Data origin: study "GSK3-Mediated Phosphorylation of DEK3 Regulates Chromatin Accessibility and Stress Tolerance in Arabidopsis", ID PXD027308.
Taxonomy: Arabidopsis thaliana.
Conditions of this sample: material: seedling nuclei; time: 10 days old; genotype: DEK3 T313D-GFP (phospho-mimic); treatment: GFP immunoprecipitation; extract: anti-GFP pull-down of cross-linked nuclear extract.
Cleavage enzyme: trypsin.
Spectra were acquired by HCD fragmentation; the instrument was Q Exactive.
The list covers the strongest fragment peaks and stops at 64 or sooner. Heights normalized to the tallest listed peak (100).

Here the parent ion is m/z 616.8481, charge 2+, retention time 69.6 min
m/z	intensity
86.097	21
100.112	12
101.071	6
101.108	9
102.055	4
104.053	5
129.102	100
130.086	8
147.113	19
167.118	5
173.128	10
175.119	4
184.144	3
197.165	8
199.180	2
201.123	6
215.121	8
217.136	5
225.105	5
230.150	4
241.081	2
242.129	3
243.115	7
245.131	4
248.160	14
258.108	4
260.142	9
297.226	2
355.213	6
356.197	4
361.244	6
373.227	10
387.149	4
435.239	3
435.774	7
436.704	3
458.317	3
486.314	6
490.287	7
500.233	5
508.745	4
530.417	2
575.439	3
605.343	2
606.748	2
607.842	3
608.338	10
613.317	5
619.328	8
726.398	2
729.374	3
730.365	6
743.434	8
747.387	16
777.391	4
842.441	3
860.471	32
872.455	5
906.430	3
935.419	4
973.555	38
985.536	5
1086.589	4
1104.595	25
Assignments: y1 +K 147.113; y2 +T 248.160; y3 +L 361.244; y4 +E 490.287; y5 +E 619.328; y6 +Q 747.387; y7 +I 860.471; y8 +I 973.555; y9 +M 1104.595; b2 +KM 260.142; b3 +I 373.227; b4 +I 486.314; b7 +QEE 872.455; b8 +L 985.536; b9 +T 1086.589; y1-18 129.102; y1-17 130.086; y2-18 230.150; y6-18 729.374; y6-17 730.365; b2-18 242.129; b2-17 243.115; b3-18 355.213; b3-17 356.197; a1 101.108; a4 458.317; parent-18^2 607.842; parent-17^2 608.338; int. MI-28 217.136; int. MI 245.131; int. QE 258.108; int. QEE 387.149; int. IQEE 500.233; imm(L/I) 86.097; imm(Q) 101.071; imm(E) 102.055; imm(M) 104.053
Suggested sequence: KMIIQEELTK - 99%
Mods: none
Calculated monoisotopic mass: 1231.6846 Da
Precursor error: -2.4 ppm
Intensity explained: 77%
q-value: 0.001
Measured neutral mass: 1231.682 Da
Termini: one end was not made by the enzyme